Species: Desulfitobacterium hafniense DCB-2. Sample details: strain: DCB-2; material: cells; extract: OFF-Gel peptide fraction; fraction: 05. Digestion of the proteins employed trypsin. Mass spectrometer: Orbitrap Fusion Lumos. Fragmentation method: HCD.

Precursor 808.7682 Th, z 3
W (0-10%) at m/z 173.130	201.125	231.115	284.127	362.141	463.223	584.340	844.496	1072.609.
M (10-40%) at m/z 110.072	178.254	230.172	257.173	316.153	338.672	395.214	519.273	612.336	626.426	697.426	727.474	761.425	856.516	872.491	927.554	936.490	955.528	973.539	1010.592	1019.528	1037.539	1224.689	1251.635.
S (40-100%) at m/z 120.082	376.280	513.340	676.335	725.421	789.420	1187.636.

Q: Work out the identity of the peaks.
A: H immonium at 110.072; F immonium at 120.082; int. TV-CO at 173.130; int. TV at 201.125; whole tag at 230.172; y2(2+) at 257.173; int. TVD at 316.153; int. DVM(+15.99) at 362.141; y1 at 376.280; int. FTVD at 463.223; y2 at 513.340; b4-CH4SO at 612.336; y3 at 626.426; b4 at 676.335; b5-CH4SO at 725.421; y4 at 727.474; a5 at 761.425; b5 at 789.420; y5 at 856.516; b6-CH4SO at 872.491; y6 at 927.554; b6 at 936.490; b7-CH4SO at 973.539; y7-CH4SO at 1010.592; b7-H2O at 1019.528; b7 at 1037.539; b8-CH4SO at 1072.609; b9-CH4SO at 1187.636; y9-CH4SO at 1224.689; b9 at 1251.635

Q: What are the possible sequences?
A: (+229.16)-M(+15.99)QGNLFTVDVM(+15.99)AETLHK(+229.16)
Conf.: very strong, 99%

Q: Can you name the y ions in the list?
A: y1, y2, y3, y4, y5 and y6.

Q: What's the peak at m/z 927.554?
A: It is y6 at m/z 927.554: the last 6 residues (AETLHK), charge 1+.

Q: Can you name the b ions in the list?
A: b4, b5, b6, b7 and b9.

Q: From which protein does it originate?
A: Riboflavin synthase (Dhaf_2809, B8FXB4), residues 53 to 69.